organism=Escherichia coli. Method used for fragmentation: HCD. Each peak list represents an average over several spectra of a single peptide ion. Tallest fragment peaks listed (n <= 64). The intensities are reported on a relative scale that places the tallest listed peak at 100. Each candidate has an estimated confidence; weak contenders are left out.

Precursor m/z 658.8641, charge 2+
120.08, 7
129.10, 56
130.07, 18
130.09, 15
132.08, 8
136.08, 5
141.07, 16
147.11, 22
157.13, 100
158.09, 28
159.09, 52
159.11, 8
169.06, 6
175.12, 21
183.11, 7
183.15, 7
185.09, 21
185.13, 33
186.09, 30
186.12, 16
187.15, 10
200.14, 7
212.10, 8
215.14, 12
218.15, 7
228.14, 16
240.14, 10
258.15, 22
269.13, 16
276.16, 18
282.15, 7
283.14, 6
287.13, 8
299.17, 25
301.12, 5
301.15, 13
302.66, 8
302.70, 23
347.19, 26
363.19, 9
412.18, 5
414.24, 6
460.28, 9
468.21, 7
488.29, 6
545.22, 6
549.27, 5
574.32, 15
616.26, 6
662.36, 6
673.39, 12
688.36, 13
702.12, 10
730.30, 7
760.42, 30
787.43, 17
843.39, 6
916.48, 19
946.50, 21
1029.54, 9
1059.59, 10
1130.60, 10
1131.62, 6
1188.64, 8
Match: KEIWSVNLAEK, 99%
Modifications: none; Bond coverage: 9 of 10; Residues whose order the peaks leave open: K1-E2
Labelled peaks: 129.10 y1-H2O; 130.09 y1-NH3; 147.11 y1; 159.09 immonium W; 240.14 b2-H2O; 258.15 b2; 276.16 y2; 283.14 internal SVN-H2O; 299.17 internal NLA; 301.15 internal SVN; 347.19 y3; 414.24 internal SVNL; 460.28 y4; 574.32 y5; 673.39 y6; 760.42 y7; 946.50 y8; 1059.59 y9